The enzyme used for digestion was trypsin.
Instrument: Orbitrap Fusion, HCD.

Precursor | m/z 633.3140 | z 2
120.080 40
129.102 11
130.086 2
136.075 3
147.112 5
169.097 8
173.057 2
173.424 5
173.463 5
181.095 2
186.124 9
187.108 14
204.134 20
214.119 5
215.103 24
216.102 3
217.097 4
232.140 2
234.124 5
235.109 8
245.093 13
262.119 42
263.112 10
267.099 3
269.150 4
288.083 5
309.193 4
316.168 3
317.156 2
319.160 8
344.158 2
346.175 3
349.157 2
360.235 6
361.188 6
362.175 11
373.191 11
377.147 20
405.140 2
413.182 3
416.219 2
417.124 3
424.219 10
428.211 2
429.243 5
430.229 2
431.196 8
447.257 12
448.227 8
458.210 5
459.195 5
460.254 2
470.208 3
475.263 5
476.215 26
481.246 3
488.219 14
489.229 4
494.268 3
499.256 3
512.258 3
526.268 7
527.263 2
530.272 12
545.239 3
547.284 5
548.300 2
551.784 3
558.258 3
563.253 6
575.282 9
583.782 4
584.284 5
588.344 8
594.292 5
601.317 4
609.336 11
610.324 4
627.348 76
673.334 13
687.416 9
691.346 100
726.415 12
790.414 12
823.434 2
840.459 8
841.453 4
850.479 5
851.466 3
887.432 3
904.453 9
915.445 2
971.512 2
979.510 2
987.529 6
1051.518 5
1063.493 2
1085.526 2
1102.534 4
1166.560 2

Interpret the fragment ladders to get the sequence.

Neutral precursor mass: 1264.613 Da, from m/z 633.3140 at charge 2+.

Beginning at water plus a proton (19.018), read the y ions from the C-terminus:
y1 147.112: +128.094 = K
y2 204.134: +57.022 = G
y3 319.160: +115.026 = D
y4 447.257: +128.097 = K
y5 594.292: +147.035 = M(+15.99)
y6 691.346: +97.054 = P
y7 790.414: +99.068 = V
y8 904.453: +114.039 = N
y9 1051.518: +147.065 = F
y10 1166.560: +115.042 = D
Intact peptide (MH+) less the final y ion: 99.06 = V

Here is the b series, read from the N-terminus and starting from a proton (1.007):
b2 215.103: +214.096 = a gap that could be D + V
b3 362.175: +147.072 = F
b4 476.215: +114.040 = N
b5 575.282: +99.067 = V

The peptide assignment is VDFNVPM[+15.9949]KDGK, for which the calculated mass is 1264.612 Da.

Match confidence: 99%
Peak identities: 120.080 = Imm-F | 129.102 = y1-H2O | 130.086 = y1-NH3 | 147.112 = y1 | 173.057 = internal-DG | 186.124 = y2-H2O | 187.108 = a2 | 204.134 = y2 | 214.119 = internal-NV | 215.103 = b2 | 234.124 = internal-FN-CO | 245.093 = internal-PM[+15.9949] | 262.119 = internal-FN | 319.160 = y3 | 344.158 = b3-H2O | 346.175 = y6++ | 361.188 = internal-FNV | 362.175 = b3 | 373.191 = internal-PM[+15.9949]K | 377.147 = internal-DFN | 429.243 = y4-H2O | 430.229 = y4-NH3 | 447.257 = y4 | 458.210 = b4-H2O | 459.195 = b4-NH3 | 476.215 = b4 | 488.219 = internal-PM[+15.9949]KD | 494.268 = y9-CH4SO++ | 526.268 = y9++ | 545.239 = internal-PM[+15.9949]KDG | 547.284 = a5 | 551.784 = y10-CH4SO++ | 558.258 = b5-NH3 | 575.282 = b5 | 583.782 = y10++ | 584.284 = y10++ M+1 | 594.292 = y5 | 601.317 = precursor-CH4SO++ | 627.348 = y6-CH4SO | 673.334 = y6-H2O | 691.346 = y6 | 726.415 = y7-CH4SO | 790.414 = y7 | 840.459 = y8-CH4SO | 887.432 = y8-NH3 | 904.453 = y8 | 987.529 = y9-CH4SO | 1051.518 = y9 | 1166.560 = y10